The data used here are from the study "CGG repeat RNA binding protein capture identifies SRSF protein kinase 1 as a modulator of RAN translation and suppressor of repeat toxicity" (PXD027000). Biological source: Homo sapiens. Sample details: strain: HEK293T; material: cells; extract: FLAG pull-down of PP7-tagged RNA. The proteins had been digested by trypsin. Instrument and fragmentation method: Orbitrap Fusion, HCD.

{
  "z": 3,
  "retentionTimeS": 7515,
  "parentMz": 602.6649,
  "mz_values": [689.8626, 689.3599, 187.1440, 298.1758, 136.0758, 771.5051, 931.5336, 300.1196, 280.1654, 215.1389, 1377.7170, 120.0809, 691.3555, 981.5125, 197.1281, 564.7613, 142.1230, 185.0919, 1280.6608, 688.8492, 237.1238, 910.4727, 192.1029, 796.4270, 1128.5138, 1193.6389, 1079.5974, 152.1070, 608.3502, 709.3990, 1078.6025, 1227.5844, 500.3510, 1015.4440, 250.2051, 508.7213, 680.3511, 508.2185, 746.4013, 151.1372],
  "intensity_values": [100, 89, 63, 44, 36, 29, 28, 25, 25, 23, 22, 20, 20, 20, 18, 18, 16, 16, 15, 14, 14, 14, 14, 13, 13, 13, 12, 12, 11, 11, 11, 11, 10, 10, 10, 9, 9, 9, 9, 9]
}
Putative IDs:
- LTTLPSDFC(cam)GLTHLVK(+4) (99%)
Molecular formula: C81H128[2H]4N20O24S; Calculated monoisotopic mass: 1804.9695 Da; Error: +1.9 ppm; Matched intensity: 67%; Backbone bonds with an ion: 10 of 15; Measured neutral mass: 1804.973 Da; Order not shown by the fragments: L1-T2, T3-L4, G10-T12, H13-L14
Assignments: 151.1372 y1, 250.2051 y2, 500.3510 y4, 771.5051 y7, 931.5336 y8, 1078.6025 y9, 1193.6389 y10, 1280.6608 y11, 1377.7170 y12, 689.3599 y12²⁺, 796.4270 y14²⁺, 215.1389 b2, 680.3511 y12-H2O²⁺, 197.1281 b2-H2O, 298.1758 b3-H2O, 187.1440 a2, 185.0919 PS internal, 300.1196 PSD internal, 120.0809 Imm-F, 689.8626 y12²⁺+i, 1079.5974 y9+i